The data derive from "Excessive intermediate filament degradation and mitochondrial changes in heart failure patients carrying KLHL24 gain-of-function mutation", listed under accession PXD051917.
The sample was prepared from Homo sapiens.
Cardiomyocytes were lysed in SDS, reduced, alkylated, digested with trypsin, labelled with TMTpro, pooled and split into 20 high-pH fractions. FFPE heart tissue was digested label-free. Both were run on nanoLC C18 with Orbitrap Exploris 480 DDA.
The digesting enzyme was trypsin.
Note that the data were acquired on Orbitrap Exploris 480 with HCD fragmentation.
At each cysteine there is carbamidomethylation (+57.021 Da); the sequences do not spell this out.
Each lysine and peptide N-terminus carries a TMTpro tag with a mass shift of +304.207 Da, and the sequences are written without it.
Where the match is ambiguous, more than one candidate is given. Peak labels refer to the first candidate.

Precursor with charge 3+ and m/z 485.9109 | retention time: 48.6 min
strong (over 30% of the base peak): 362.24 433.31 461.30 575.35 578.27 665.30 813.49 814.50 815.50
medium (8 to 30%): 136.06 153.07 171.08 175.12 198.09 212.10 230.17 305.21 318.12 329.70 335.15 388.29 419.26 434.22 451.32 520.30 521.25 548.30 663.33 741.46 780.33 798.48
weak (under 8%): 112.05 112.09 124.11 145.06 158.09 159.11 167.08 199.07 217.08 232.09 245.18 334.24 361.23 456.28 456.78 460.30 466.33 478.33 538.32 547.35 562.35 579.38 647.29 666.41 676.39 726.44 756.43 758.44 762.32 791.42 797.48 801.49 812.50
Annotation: immonium R-NH3 at 112.09, internal-SG at 145.06, y1-NH3 at 158.09, y1 at 175.12, internal-TD-H2O at 199.07, internal-TD at 217.08, internal-SGS at 232.09, cleaved tag at 305.21, y2-NH3 at 318.12, a1 at 334.24, y2 at 335.15, b1 at 362.24, a2 at 433.31, y3 at 434.22, b2 at 461.30, y4 at 521.25, a3 at 547.35, b3 at 575.35, y5 at 578.27, y6-H2O at 647.29, y6 at 665.30, b4 at 676.39, y7-H2O at 762.32, y7 at 780.33, b5 at 791.42
Top candidate: GVNTDSGSVCR [0.99]
Elemental formula: C51[13C]7H99N17[15N]2O22S; Calculated monoisotopic mass: 1454.7108 Da; Precursor mass error: +0.0 ppm; Protein match: Xaa-Pro dipeptidase (PEPD, P12955); Protein's organism: Homo sapiens; Neutral mass: 1454.711 Da; Residues the ladder does not order: none